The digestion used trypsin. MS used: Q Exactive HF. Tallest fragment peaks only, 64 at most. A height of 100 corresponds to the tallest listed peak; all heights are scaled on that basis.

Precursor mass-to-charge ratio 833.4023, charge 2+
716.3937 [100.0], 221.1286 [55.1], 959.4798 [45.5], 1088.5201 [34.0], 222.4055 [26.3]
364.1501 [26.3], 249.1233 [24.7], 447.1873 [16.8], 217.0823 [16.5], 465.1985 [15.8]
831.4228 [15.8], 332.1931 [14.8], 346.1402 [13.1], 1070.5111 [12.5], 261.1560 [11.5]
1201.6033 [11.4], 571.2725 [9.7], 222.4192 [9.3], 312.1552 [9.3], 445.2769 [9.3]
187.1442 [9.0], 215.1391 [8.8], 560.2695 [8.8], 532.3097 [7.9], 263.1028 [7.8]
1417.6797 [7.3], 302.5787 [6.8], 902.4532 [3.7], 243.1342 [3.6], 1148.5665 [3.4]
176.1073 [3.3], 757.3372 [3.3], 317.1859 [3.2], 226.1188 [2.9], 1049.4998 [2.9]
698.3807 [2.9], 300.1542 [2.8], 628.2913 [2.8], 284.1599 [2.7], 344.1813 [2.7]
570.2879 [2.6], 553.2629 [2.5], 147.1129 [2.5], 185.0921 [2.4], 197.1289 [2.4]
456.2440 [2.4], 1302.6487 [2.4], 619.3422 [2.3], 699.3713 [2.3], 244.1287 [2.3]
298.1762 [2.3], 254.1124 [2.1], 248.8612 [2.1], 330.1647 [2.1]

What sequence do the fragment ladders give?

Precursor m/z 833.4023 at 2+ works out to 1664.790 Da neutral mass.

In the y series, reading runs from the C-terminus and begins at water plus a proton (19.018):
y1 147.1129: +128.0951 = K
y2 261.1560: +114.0431 = N
y3 332.1931: +71.0371 = A
y4 445.2769: +113.0838 = L/I
y5 532.3097: +87.0328 = S
y6 619.3422: +87.0325 = S
y7 716.3937: +97.0515 = P
y8 831.4228: +115.0291 = D
y9 902.4532: +71.0304 = A
y10 959.4798: +57.0266 = G
y11 1088.5201: +129.0403 = E
y12 1201.6033: +113.0832 = L/I
y13 1302.6487: +101.0454 = T
y14 1417.6797: +115.0310 = D
Step from the final y ion to the whole peptide (MH+): 248.12 = tentatively F + T, order unknown

b ions in order from the N-terminus, measured from a proton (1.007):
b2 249.1233: +248.1160 = tentatively F + T, order unknown
b3 364.1501: +115.0268 = D
b4 465.1985: +101.0484 = T

What the steps support is <gap 248.1160>DTLEGADPSSLANK; they leave the rest open. L stands for leucine or isoleucine, which have the same mass.

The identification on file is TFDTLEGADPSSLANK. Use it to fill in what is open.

Gap 248.1160 -> TF (248.116)
Total: 1664.789 Da calculated, 1664.790 Da from the precursor.

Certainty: 99%
Peak labels:
mz,ion
147.1129,y1
261.1560,y2
332.1931,y3
445.2769,y4
532.3097,y5
619.3422,y6
716.3937,y7
831.4228,y8
902.4532,y9
959.4798,y10
1088.5201,y11
1201.6033,y12
1302.6487,y13
1417.6797,y14
249.1233,b2
364.1501,b3
465.1985,b4
244.1287,y2-NH3
698.3807,y7-H2O
699.3713,y7-NH3
1070.5111,y11-H2O
346.1402,b3-H2O
447.1873,b4-H2O
560.2695,b5-H2O
221.1286,a2
185.0921,internal PS
187.1442,internal TL-CO
197.1289,internal TL-H2O
215.1391,internal TL
217.0823,internal DT
243.1342,internal LE
263.1028,internal FD
300.1542,internal LEG
312.1552,internal DTL-H2O
330.1647,internal DTL
344.1813,internal TLE
456.2440,internal PSSLA
570.2879,internal PSSLAN